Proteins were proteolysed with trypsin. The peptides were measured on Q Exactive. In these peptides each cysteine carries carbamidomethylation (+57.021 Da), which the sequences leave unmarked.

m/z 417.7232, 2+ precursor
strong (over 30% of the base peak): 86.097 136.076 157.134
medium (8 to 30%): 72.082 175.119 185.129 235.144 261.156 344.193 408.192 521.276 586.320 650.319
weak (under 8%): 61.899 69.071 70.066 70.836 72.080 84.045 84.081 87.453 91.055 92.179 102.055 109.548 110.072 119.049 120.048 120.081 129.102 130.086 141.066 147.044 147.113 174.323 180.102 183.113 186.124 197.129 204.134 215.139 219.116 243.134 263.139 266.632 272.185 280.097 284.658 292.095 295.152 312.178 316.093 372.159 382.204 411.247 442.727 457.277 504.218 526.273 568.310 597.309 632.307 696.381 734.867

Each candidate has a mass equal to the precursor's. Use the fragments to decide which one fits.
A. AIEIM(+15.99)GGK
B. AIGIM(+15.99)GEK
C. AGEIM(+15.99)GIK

Choose A, AIEIM(+15.99)GGK. Per candidate, the matched b and y ions number 8 for A, 4 for B and 2 for C.

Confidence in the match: 99%
Peak annotations: 84.05 = immonium E-H2O, 84.08 = immonium K-NH3, 86.10 = immonium L/I, 102.06 = immonium E, 129.10 = y1-H2O, 130.09 = y1-NH3, 147.11 = y1, 157.13 = a2, 185.13 = b2, 186.12 = y2-H2O, 204.13 = y2, 215.14 = internal-IE-CO, 243.13 = internal-IE, 261.16 = y3, 344.19 = y4-CH4SO, 382.20 = y7(2+), 408.19 = y4, 457.28 = y5-CH4SO, 521.28 = y5, 586.32 = y6-CH4SO, 632.31 = y6-H2O, 650.32 = y6